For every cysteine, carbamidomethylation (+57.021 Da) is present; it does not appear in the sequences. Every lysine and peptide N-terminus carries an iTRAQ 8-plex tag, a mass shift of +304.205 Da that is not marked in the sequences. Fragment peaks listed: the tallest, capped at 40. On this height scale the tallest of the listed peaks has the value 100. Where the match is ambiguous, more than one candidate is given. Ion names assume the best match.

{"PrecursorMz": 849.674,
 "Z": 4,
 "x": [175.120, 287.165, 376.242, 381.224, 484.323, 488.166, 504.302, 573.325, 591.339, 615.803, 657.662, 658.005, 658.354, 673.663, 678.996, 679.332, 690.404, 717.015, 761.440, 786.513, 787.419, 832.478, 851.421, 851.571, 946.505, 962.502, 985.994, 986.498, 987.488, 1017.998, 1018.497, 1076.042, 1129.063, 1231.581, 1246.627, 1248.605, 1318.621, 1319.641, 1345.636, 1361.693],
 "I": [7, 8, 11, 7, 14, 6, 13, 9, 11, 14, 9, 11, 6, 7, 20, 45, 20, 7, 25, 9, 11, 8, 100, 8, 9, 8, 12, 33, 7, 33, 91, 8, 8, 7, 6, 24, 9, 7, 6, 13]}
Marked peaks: y1 at 175.120, y4 at 484.323, y7 at 832.478, y8 at 946.505, y18++ at 1017.998, y18+++ at 678.996, b1 at 376.242, b2 at 504.302, b3 at 591.339, b4 at 690.404, b5 at 761.440, b8 at 962.502, b11 at 1248.605, b12 at 1361.693, y18-CH4SO++ at 985.994, b3-H2O at 573.325, b11-NH3 at 1231.581, y18+++ isotope at 679.332
Call: AQSVASGGNGDLPGM[Oxidation]NQAVM[Oxidation]EVNPNHPIVR
Posterior probability: 90%
Runners-up: none close
Modifications: oxidation on M15 and oxidation on M20; Calculated mass: 3394.6665 Da; Matched intensity: 43%; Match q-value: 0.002; Protein: Heat shock protein Hsp90 (HSP90, B7GEF7); Observed mass: 3394.667 Da

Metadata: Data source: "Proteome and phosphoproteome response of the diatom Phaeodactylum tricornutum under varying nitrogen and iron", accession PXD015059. The sample was prepared from Phaeodactylum tricornutum. Conditions of this sample: material: cells. enzyme=trypsin. The experiment used LTQ Orbitrap Velos as its mass spectrometer.